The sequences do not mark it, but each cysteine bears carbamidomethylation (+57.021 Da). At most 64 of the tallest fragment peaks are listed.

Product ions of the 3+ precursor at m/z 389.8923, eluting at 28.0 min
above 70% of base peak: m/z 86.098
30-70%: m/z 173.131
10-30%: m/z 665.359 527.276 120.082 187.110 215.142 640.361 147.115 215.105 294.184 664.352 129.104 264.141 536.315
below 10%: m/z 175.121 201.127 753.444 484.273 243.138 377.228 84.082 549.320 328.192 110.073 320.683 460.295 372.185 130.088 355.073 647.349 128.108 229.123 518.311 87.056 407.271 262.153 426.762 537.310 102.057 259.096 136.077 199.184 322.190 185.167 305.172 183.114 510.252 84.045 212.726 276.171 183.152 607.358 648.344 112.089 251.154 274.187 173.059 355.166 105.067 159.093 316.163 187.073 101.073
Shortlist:
  SIDVLLHQSR (near certain)
Backbone bonds with an ion: 7 of 9
Protein match: DNA-dependent protein kinase catalytic subunit (PRKDC, P78527)
Location: 3116-3125
Species: Homo sapiens
Peptide ends: one end was not made by the enzyme
Order not shown by the fragments: S1-I2, H7-Q8
Peak identities:
imm Q-NH3	84.05
imm L/I	86.10
imm Q	101.07
imm H	110.07
imm R-NH3	112.09
a2	173.13
y1	175.12
b2-H2O	183.11
DV-CO internal	187.11
b2	201.13
DV internal	215.11
ID internal	229.12
LH internal	251.15
y2	262.15
y4++	264.14
y5++	320.68
IDV internal	328.19
y6++	377.23
y7++	426.76
y8++	484.27
y4-NH3	510.25
y4	527.28
y5	640.36
y6	753.44

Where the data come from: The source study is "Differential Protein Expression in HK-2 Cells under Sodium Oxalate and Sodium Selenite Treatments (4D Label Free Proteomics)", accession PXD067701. Sampled organism(s): Homo sapiens. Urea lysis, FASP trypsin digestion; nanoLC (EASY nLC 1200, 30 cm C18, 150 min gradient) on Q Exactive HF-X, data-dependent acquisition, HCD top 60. Experimental condition: strain: HK-2; material: cells; treatment: sodium oxalate. The peptides result from digestion with trypsin. Fragmentation was carried out by HCD.